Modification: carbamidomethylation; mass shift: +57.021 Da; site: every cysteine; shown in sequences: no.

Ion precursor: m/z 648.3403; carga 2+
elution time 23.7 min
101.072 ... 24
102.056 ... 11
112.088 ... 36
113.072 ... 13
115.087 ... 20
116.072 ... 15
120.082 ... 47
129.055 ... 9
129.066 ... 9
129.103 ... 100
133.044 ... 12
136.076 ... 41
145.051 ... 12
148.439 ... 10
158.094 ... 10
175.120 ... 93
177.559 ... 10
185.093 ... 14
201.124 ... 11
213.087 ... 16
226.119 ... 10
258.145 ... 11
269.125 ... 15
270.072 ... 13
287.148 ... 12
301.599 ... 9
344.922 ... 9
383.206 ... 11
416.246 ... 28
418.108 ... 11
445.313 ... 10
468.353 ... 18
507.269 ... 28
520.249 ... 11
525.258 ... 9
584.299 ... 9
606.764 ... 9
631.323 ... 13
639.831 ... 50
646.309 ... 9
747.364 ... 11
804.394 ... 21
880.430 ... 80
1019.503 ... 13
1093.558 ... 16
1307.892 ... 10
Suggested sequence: KMRPFEGFQR
Estimated confidence: 0.90
Lower-ranked matches: none close
Modifications: none
Theoretical neutral mass: 1294.6605 Da
Matched intensity: 45%
Backbone bonds with an ion: 4 of 9
Source protein: Heterogeneous nuclear ribonucleoprotein U-like protein 1 (Hnrnpul1, Q8VDM6)
Residues: 518-527
Order not shown by the fragments: M2-R3, P4-E6, G7-Q9
Interpreted peaks:
imm. Q	101.072
imm. E	102.056
imm. R-NH3	112.088
imm. F	120.082
y1-NH3+	158.094
y1+	175.120
b3+	416.246
y4+	507.269
y9++	584.299
parent-NH3++	639.831
y7+	880.430
y8-NH3+	1019.503

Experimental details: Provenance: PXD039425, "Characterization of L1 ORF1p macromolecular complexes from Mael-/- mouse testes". The sample material stems from Mus musculus. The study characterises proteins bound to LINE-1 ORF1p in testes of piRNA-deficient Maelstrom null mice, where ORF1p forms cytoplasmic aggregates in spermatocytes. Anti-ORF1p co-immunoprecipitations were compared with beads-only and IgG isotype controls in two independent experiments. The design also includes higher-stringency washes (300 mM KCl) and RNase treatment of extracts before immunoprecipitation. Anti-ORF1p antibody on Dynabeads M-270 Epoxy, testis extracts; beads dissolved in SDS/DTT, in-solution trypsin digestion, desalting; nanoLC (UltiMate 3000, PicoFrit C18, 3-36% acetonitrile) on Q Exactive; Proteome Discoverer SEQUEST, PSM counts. Digestion protease: trypsin. Mass spectrometer: Q Exactive. Fragmentation method: HCD.